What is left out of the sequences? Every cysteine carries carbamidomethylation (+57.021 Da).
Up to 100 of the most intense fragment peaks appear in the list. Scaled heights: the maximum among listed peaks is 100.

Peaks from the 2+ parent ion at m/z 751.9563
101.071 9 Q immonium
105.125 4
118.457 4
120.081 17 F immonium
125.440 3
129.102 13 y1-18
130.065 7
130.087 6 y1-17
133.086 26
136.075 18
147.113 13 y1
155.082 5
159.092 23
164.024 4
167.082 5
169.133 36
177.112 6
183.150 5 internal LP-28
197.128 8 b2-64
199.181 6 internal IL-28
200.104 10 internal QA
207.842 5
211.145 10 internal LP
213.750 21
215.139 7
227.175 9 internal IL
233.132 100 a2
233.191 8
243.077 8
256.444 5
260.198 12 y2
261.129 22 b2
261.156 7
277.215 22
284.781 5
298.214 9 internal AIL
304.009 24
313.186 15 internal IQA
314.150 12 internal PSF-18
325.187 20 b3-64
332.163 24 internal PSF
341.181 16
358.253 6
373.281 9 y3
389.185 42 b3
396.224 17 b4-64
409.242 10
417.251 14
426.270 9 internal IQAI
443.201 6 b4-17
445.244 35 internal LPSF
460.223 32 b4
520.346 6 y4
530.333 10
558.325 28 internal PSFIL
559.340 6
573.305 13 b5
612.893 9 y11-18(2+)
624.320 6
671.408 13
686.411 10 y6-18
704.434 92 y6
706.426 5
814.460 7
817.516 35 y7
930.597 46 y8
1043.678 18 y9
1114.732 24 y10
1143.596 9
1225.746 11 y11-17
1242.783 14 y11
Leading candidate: M[Oxidation]IQAILLPSFILK [firm, 99%]
PTMs: oxidation on M1
Chemical formula: C72H123N15O17S
Calculated monoisotopic mass: 1501.8942 Da
Mass error: +2.6 ppm

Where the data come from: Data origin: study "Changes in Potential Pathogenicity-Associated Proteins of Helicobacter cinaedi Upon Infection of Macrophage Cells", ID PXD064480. The biological material was derived from Helicobacter cinaedi CCUG 18818 = ATCC BAA-847. Recorded for this sample: strain: ATCC BAA-847. Protease used: trypsin. Spectra were acquired on Q Exactive HF.